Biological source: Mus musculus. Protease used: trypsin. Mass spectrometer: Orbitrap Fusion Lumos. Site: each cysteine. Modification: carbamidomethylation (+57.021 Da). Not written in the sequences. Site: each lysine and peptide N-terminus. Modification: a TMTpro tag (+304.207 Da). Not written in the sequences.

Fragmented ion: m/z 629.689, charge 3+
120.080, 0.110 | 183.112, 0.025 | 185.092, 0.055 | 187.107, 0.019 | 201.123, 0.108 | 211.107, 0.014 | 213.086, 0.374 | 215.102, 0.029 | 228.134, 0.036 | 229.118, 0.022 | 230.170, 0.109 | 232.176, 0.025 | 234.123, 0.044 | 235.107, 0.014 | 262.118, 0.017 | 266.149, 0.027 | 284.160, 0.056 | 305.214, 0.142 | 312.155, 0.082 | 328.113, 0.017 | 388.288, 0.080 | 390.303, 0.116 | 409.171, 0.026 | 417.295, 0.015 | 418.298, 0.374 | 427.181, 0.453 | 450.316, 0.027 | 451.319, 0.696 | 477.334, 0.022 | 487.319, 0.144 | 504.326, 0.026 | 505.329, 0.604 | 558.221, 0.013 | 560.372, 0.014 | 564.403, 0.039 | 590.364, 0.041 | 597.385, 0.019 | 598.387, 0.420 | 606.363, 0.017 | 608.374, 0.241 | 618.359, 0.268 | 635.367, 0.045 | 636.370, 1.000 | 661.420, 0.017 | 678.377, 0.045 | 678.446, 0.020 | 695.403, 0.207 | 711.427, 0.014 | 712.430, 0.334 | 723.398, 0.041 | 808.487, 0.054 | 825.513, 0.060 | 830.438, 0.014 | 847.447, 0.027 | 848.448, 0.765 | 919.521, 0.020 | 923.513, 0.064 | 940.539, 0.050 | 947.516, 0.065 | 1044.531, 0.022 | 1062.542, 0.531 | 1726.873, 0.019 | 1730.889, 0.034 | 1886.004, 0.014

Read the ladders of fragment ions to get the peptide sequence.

The neutral mass calculated from the precursor m/z 629.689 and charge 3+ is 1886.045 Da.

We read the y series from the C-terminus, starting from water plus a proton (19.018):
y1 451.319: +432.301 = K(+304.21)
y2 598.387: +147.068 = F
y3 712.430: +114.043 = N
y4 825.513: +113.083 = L/I
y5 940.539: +115.026 = D
The gap from the last y ion to the whole peptide (MH+) is 946.51, which corresponds to an open gap

b series read N-terminus first; origin at a proton (1.007):
b1 418.298: +417.291 = L/I with the terminal +304.21
b2 505.329: +87.031 = S
b3 636.370: +131.041 = M
b5 848.448: +212.078 = possibly D + P (order not shown)
b6 947.516: +99.068 = V
b7 1062.542: +115.026 = D

Combined: LSM[212.078 Da]VDLNFK. These steps give only the mass of each gap. Each L may be isoleucine.

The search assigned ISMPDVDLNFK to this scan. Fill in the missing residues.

PD accounts for the 212.078 gap (calc. 212.080).
The peptide's calculated mass is 1886.047 Da.

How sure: 98%
Fragment assignments:
  636.37 b3
  848.45 b5
  451.32 y1
  505.33 b2
  1062.54 b7
  427.18 internal PDVD
  598.39 y2
  418.30 b1
  213.09 internal PD
  712.43 y3
  618.36 b3-H2O
  608.37 a3
  695.40 y3-NH3
  487.32 b2-H2O
  305.21 intact tag
  390.30 a1
  120.08 imm. F
  201.12 internal DL-CO
  312.16 internal PDV
  947.52 b6
  923.51 y5-NH3
  825.51 y4
  185.09 internal PD-CO
  808.49 y4-NH3
  940.54 y5
  234.12 internal NF-CO
  228.13 internal LN
  215.10 internal DV
  229.12 internal DL
  477.33 a2
  1044.53 b7-H2O
  919.52 a6
  187.11 internal DV-CO
  262.12 internal NF
  830.44 b5-H2O